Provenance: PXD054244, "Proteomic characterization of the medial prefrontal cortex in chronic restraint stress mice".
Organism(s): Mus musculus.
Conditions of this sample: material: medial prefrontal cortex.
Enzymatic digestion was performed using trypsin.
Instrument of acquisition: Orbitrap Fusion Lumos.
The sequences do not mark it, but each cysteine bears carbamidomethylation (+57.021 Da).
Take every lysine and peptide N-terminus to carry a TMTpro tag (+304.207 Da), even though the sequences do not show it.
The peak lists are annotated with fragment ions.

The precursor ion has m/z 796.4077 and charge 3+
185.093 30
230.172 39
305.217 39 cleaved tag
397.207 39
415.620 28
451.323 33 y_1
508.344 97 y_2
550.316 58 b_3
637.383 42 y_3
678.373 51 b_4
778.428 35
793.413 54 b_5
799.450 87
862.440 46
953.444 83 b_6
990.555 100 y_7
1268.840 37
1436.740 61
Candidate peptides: {"SASQDCIETTPGAQEGK": "very high, 99%"}
Modified residues: only the fixed ones; Molecular formula: C86[13C]14H165N23[15N]4O37S; Backbone bonds with an ion: 8 of 16; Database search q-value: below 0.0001; Protein: Amyloid-beta A4 precursor protein-binding family A member 2 (Apba2, P98084); Position in protein: 479-495; Measured neutral mass: 2386.201 Da; Order not fixed by the main ion series: S1-S3, I7-T10, P11-Q14